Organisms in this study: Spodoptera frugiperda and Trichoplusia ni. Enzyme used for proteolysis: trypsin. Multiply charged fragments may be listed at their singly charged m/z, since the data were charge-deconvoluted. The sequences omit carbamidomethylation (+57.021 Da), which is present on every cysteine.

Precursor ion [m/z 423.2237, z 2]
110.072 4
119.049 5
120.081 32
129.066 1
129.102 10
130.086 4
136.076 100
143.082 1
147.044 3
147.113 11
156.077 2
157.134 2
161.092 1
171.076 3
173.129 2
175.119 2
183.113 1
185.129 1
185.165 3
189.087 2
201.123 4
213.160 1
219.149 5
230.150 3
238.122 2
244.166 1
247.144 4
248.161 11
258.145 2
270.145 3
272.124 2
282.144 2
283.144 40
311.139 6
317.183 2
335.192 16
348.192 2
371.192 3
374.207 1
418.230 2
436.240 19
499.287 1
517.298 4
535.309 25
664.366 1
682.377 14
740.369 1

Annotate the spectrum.
147.11,y1 +K
248.16,y2 +T
335.19,y3 +S
436.24,y4 +T
535.31,y5 +V
682.38,y6 +F
311.14,b2 +YF
129.10,y1-18
130.09,y1-17
230.15,y2-18
317.18,y3-18
418.23,y4-18
517.30,y5-18
664.37,y6-18
283.14,a2
161.09,internal TS-28
171.08,internal TS-18
173.13,internal VT-28
183.11,internal VT-18
189.09,internal TS
201.12,internal VT
219.15,internal FV-28
247.14,internal FV
348.19,internal FVT
120.08,imm F
136.08,imm Y

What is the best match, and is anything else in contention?
YFVTSTK (confident, 99%)